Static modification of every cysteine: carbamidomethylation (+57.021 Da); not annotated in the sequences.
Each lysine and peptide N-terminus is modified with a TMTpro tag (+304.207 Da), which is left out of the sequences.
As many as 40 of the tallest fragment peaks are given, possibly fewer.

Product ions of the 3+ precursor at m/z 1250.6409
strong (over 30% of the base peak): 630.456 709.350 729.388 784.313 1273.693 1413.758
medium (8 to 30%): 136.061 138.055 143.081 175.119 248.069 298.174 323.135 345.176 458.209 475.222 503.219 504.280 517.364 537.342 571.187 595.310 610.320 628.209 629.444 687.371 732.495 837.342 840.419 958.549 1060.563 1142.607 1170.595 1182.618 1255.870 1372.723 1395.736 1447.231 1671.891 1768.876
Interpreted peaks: b10 1413.758; b3 630.456; y6 729.388; b10-H2O 1395.736; y15 1671.891; y10 1142.607; b13 1768.876; b2 517.364; y4 504.280; y1 175.119; y12 1372.723; y7-NH3 840.419
Proposed peptides: {"VLLPAQDQEDPEEFYVLSETTLAQPQSLER": "90%"}
Elemental formula: C160[13C]7H262N38[15N]2O57
Precursor error: +0.0 ppm
Source protein: UBX domain-containing protein 6 (UBXN6, Q9BZV1)
Protein positions: 226-255
Taxon: Homo sapiens
Neutral mass: 3748.901 Da
Residues the ladder does not order: V1-L2, P4-D10, P11-E13, F14-Y15, V16-S18, E19-T20, T21-Q24, P25-Q26, S27-E29

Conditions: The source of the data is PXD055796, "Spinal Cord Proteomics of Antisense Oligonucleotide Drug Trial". The sample under study is from Homo sapiens. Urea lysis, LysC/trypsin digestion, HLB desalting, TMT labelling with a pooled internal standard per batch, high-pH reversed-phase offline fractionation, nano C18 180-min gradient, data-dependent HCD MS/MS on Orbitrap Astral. Digestion enzyme: trypsin. Data were collected with HCD fragmentation on Orbitrap Astral.